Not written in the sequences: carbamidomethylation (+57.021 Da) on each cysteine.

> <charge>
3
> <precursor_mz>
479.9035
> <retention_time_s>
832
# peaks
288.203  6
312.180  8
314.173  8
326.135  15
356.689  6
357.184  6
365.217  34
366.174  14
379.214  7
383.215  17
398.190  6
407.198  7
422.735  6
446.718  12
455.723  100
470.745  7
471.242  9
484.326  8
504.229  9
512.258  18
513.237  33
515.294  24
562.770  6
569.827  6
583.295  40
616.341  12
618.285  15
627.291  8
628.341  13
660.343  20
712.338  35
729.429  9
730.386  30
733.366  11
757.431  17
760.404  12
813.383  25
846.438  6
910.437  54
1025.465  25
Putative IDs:
1) AIEVDPTEAEAHR - very strong, 99%
Formula: C60H96N18O23 | Precursor error: -0.6 ppm | Precursor neutral mass: 1436.689 Da | Residues whose order the peaks leave open: A1-I2, H12-R13
Fragment annotation: [(312.180, "y2+"), (314.173, "b3+"), (383.215, "y3+"), (398.190, "y7-H2O++"), (407.198, "y7++"), (446.718, "y8-H2O++"), (455.723, "y8++"), (504.229, "y9-H2O++"), (512.258, "y4+"), (513.237, "y9++"), (562.770, "y10++"), (583.295, "y5+"), (618.285, "y11-H2O++"), (627.291, "y11++"), (712.338, "y6+"), (813.383, "y7+"), (910.437, "y8+"), (1025.465, "y9+")]

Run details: The sample comes from Myxococcus xanthus. Recorded for this sample: material: cells; treatment: biotin 100 µM and cephalexin 35 µg/ml; time: 4 h; medium: 1% CTT liquid medium; extract: streptavidin enrichment of biotinylated proteins, on-bead tryptic digest. The peptides result from digestion with trypsin. The peptide ions were fragmented by HCD; the mass spectrometer was Orbitrap Exploris 480.